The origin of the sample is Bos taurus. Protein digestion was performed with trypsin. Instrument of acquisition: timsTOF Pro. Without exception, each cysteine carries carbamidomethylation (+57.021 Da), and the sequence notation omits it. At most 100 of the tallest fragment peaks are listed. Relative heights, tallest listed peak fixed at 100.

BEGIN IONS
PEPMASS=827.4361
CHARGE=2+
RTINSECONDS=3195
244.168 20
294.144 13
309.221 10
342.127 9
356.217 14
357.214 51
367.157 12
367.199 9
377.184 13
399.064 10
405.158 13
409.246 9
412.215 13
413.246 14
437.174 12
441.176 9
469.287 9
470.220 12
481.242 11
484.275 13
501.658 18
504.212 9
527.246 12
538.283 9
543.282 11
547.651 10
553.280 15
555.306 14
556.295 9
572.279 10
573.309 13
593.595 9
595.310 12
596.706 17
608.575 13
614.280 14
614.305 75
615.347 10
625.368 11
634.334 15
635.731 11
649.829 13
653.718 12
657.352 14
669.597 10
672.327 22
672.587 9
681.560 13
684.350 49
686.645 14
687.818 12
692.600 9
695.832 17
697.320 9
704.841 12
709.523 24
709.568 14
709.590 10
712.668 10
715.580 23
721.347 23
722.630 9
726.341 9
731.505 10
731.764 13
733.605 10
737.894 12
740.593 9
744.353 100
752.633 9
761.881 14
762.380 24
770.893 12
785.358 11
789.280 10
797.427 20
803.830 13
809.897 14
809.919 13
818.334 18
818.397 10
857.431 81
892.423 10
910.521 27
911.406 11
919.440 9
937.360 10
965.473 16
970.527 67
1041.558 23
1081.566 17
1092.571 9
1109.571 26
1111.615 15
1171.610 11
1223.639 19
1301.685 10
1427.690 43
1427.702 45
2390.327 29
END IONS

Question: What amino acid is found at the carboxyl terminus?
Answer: K (lysine).

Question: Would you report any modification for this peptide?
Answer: No.

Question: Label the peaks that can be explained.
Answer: 244.168 [y2]; 744.353 [y6]; 857.431 [y7]; 970.527 [y8]; 1041.558 [y9]; 649.829 [y11++]; 1427.702 [y12]; 770.893 [y13++]; 356.217 [b3]; 484.275 [b4]; 684.350 [b6]; 797.427 [b7]; 910.521 [b8]; 470.220 [y4-NH3]; 726.341 [y6-H2O]; 761.881 [y13-H2O++]; 762.380 [y13-NH3++]; 595.310 [b5-H2O]

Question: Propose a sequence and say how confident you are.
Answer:
#1 LLEQEALLEQQDPK, probability 99%

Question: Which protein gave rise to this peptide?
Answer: Formin-like protein 2 (FMNL2, A0A3Q1LSX9), residues 1003 to 1016.